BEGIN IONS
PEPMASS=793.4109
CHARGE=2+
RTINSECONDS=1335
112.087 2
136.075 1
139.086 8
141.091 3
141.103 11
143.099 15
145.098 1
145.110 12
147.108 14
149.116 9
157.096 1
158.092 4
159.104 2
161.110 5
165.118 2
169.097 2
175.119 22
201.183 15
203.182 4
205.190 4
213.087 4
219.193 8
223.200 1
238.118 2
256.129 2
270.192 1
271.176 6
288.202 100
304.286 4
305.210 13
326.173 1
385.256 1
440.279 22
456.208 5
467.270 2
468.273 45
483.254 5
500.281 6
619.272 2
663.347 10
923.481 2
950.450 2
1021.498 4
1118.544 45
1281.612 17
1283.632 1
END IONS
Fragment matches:
- y1, 175.119
- y2, 288.202
- y4, 500.281
- y5, 663.347
- y8, 950.450
- y9, 1021.498
- y10, 1118.544
- b1, 468.273
- b6, 923.481
- y1-17, 158.092
- y2-18, 270.192
- y2-17, 271.176
- y4-17, 483.254
- a1, 440.279
- internal PA-28, 141.103
- internal PA, 169.097
- internal PD, 213.087
- internal PAS-18, 238.118
- internal PAS, 256.129
- internal PDL, 326.173
- internal PASAE, 456.208
- internal PASAEY, 619.272
- R-17 immonium, 112.087
- Y immonium, 136.075
- whole tag, 305.210
Putative peptide: (+304.21)-YPASAEYPDLR
Match probability: 0.99
PTMs: an iTRAQ 8-plex tag on the N-terminus
Monoisotopic mass: 1584.8091 Da
Explained intensity: 71%
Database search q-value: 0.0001
From protein: Creatine kinase U-type, mitochondrial (A0A3Q1FIJ3)
Residues: 46-56
Precursor neutral mass: 1584.807 Da
Order not shown by the fragments: S4-E6, P8-D9

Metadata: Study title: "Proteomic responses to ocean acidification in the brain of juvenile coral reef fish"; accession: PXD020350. Species sampled: Acanthochromis polyacanthus. Experimental condition: material: whole brain; time: juvenile, 5 weeks old; extract: protein, tryptic peptides, SCX fractionated; mixed channels: control and elevated CO2 (short-term, long-term, inter-generational) for sensitive and tolerant parental phenotypes. The protease here was trypsin. Which instrument? Q Exactive HF.